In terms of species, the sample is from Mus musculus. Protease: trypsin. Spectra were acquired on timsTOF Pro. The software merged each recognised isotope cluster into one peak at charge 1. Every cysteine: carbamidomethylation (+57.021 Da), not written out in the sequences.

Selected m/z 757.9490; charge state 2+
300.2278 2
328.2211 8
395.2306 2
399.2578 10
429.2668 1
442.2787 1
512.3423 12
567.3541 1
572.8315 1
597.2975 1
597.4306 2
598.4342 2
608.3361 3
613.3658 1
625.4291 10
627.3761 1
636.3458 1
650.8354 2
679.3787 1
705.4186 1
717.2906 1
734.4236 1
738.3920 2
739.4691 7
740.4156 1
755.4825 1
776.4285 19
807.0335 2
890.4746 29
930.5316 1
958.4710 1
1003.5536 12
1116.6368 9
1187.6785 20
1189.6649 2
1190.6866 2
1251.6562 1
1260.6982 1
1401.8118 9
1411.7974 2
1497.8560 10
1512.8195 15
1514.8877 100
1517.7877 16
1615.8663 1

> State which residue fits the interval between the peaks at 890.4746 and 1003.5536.
Subtraction gives 113.0790, which matches the residue mass of leucine or isoleucine (L/I) (113.0841).

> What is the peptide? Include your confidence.
LK[hydroxyisobutyryl]ALINPANVTFK
Estimated confidence: 0.90

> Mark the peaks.
a2 300.2278 | b2 328.2211 | y3 395.2306 | b3 399.2578 | b4 512.3423 | a5 597.4306 | y5 608.3361 | b5 625.4291 | y6 679.3787 | b6 739.4691 | y7 776.4285 | y8 890.4746 | y9 1003.5536 | y10 1116.6368 | y11 1187.6785 | y12 1401.8118 | precursor 1514.8877

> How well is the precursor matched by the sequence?
The error is -2.2 ppm, given a calculated m/z of 757.9507.